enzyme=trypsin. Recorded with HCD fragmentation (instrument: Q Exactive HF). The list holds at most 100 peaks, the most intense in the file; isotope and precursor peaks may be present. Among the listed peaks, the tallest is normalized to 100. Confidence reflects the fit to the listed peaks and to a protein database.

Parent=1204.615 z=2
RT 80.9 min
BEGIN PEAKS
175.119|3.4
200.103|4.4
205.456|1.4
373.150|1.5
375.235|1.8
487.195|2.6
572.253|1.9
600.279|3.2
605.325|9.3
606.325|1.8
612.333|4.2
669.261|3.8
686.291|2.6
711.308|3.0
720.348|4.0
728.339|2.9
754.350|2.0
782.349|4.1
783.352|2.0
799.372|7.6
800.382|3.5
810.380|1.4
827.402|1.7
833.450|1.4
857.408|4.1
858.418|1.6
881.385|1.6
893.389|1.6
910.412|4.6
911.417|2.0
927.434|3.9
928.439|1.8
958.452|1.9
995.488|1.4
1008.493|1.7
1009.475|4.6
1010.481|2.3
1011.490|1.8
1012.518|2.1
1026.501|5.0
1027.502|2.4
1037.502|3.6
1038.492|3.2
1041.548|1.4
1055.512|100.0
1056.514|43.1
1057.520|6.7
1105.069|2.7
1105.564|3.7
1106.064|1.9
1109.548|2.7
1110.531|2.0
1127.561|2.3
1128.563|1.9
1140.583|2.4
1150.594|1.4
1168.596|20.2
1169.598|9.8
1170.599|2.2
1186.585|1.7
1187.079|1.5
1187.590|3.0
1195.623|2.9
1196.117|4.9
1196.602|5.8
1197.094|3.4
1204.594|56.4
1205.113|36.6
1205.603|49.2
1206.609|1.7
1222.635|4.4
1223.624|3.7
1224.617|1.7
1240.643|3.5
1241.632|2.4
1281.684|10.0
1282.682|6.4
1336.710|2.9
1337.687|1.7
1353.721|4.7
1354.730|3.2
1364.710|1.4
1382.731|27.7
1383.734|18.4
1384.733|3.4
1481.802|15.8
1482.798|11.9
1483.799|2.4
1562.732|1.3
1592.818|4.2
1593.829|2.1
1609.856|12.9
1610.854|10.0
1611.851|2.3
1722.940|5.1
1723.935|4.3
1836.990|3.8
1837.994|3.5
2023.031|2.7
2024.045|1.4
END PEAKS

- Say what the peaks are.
  y1 = 175.119, y3 = 375.235, y5 = 605.325, y6 = 720.348, y7 = 857.408, y8 = 958.452, y9 = 1055.512, y10 = 1168.596, y11 = 1281.684, y12 = 1382.731, y13 = 1481.802, y14 = 1609.856, y15 = 1722.940, y16 = 1836.990, y18 = 2023.031, y19++ = 1105.069, b2 = 200.103, b5 = 572.253, b6 = 686.291, b7 = 799.372, b8 = 927.434, b9 = 1026.501, b10 = 1127.561, b11 = 1240.643, b12 = 1353.721, y9-H2O = 1037.502, y9-NH3 = 1038.492, y10-H2O = 1150.594, y12-H2O = 1364.710, y14-NH3 = 1592.818, b6-NH3 = 669.261, b7-NH3 = 782.349, b8-NH3 = 910.412, b9-H2O = 1008.493, b9-NH3 = 1009.475, b10-H2O = 1109.548, b10-NH3 = 1110.531, b11-H2O = 1222.635, parent-H2O++ = 1195.623, internal WGE = 373.150, internal WGEN = 487.195, y5 13C = 606.325, b7-NH3 13C = 783.352, b7 13C = 800.382, y7 13C = 858.418, b8-NH3 13C = 911.417, b8 13C = 928.439, b9-NH3 13C = 1010.481, b9-NH3 13C2 = 1011.490, b9 13C = 1027.502, y9 13C = 1056.514, y9 13C2 = 1057.520, y19++ 13C = 1105.564, y19++ 13C2 = 1106.064, b10 13C = 1128.563, y10 13C = 1169.598, y10 13C2 = 1170.599, parent-H2O++ 13C = 1196.117, y11 13C = 1282.682, b12 13C = 1354.730, y12 13C = 1383.734, y12 13C2 = 1384.733, y13 13C = 1482.798, y13 13C2 = 1483.799, y14-NH3 13C = 1593.829, y14 13C = 1610.854, y14 13C2 = 1611.851, y15 13C = 1723.935, y16 13C = 1837.994, y18 13C = 2024.045

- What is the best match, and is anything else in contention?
  AQWGENLQVTLIPTHDTEVTR (99%)

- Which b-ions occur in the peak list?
  b2, b5, b6, b7, b8, b9, b10, b11 and b12.